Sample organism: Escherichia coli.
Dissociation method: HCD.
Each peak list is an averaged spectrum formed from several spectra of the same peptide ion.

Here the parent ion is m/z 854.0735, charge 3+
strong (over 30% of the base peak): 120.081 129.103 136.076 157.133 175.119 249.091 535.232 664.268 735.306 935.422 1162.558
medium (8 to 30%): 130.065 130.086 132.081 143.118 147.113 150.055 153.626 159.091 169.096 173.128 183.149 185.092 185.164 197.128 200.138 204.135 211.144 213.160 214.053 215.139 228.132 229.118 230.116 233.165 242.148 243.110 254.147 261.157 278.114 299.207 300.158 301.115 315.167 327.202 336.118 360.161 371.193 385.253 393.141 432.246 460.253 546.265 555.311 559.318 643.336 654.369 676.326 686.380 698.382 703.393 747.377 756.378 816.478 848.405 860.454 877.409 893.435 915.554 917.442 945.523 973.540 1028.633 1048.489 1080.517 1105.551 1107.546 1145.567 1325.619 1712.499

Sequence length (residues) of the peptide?
24 amino acid residues.

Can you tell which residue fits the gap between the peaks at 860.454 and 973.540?
Peak-to-peak difference 113.086; matches leucine or isoleucine (L/I), residue mass 113.084.

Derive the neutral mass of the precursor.
2559.199 Da = 3 × (m/z − 1.00728).

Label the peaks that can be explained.
136.076 (immonium Y) | 157.133 (a2) | 175.119 (y1) | 228.132 (internal-GGL) | 229.118 (internal-DI) | 278.114 (internal-YGG) | 299.207 (a4) | 300.158 (internal-DIA) | 315.167 (internal-GGLS) | 327.202 (b4) | 336.118 (internal-DYG) | 371.193 (internal-DIAA) | 393.141 (internal-DYGG) | 535.232 (y4) | 664.268 (y5) | 735.306 (y6) | 848.405 (y7) | 860.454 (b9) | 877.409 (y16-H2O 2+) | 917.442 (y8-H2O) | 935.422 (y8) | 973.540 (b10) | 1048.489 (y9) | 1105.551 (y10) | 1162.558 (y11) | 1325.619 (y12)

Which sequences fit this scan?
- ALAAYDIAALM[Oxidation]DYGGLSLAEAC[Carbamidomethyl]ER (confidence 99%)

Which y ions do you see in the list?
y1, y4, y5, y6, y7, y8, y9, y10, y11 and y12.

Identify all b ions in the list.
b4, b9 and b10.